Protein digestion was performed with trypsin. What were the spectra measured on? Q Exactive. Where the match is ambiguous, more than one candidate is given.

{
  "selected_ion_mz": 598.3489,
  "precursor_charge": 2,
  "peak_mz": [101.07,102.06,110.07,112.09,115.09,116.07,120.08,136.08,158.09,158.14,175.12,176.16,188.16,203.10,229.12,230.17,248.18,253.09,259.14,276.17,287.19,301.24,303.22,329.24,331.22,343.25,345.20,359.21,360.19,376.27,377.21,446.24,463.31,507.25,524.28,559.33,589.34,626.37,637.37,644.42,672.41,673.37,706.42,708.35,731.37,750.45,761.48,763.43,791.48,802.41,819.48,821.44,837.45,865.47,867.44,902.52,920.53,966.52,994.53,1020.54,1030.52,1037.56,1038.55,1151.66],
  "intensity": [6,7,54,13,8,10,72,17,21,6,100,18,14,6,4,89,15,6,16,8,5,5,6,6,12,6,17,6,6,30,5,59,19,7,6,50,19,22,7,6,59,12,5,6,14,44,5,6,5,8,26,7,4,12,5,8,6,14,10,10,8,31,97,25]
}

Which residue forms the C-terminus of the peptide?
The residue is arginine (R).

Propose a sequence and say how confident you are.
[TMT6plex]-TDIIFTTR [99%]

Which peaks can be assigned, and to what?
y1 175.12, y2 276.17, y3 377.21, y4 524.28, y5 637.37, y6 750.45, y7 865.47, b1 331.22, b2 446.24, b3 559.33, b4 672.41, b5 819.48, b6 920.53, y1-17 158.09, y2-17 259.14, y3-17 360.19, y4-17 507.25, b6-18 902.52, a1 303.22, a4 644.42, a5 791.48, precursor-18^2+ 589.34, int(TT) 203.10, int(DI) 229.12, Imm-R-17 112.09, Imm-F 120.08, intact tag 230.17